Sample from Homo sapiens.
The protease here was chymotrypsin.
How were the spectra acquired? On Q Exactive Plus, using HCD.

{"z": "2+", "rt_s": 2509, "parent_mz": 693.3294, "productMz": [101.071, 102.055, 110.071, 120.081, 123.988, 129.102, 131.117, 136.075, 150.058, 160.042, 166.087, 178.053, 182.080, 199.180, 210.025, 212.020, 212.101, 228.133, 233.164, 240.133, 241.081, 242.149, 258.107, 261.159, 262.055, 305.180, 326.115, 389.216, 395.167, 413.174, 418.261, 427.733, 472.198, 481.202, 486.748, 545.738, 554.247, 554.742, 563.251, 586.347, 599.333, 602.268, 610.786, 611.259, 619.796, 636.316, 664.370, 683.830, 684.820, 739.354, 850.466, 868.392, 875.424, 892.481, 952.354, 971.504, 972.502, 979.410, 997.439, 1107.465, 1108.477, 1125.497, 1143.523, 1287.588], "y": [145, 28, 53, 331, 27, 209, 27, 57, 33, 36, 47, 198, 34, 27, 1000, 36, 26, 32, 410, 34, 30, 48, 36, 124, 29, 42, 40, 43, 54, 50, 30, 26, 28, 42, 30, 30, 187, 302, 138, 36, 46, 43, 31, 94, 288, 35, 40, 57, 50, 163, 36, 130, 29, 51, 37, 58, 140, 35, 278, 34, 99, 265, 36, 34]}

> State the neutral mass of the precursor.
Take the m/z, subtract 1.00728, multiply what remains by 2, and you get 1384.644 Da.

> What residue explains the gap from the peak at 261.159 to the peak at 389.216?
Taking the difference yields 128.057, in agreement with glutamine (Q), residue mass 128.059.

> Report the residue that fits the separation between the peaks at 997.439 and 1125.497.
It works out to 128.058, which fits glutamine (Q) (residue mass 128.059).

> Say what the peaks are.
166.087,y(1)
326.115,y(2)
611.259,y(4)
739.354,y(5)
868.392,y(6)
997.439,y(7)
1125.497,y(8)
563.251,y(8)^2+
619.796,y(9)^2+
261.159,b(2)
389.216,b(3)
610.786,b(9)^2+
1108.477,y(8)-NH3
554.247,y(8)-H2O^2+
554.742,y(8)-NH3^2+
602.268,b(9)-NH3^2+
233.164,a(2)
684.820,p-NH3^2+
242.149,int(LQ)
258.107,int(QE)
101.071,imm Q
102.055,imm E
120.081,imm F

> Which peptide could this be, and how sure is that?
FLQEEKREC[Carbamidomethyl]F, probability 0.99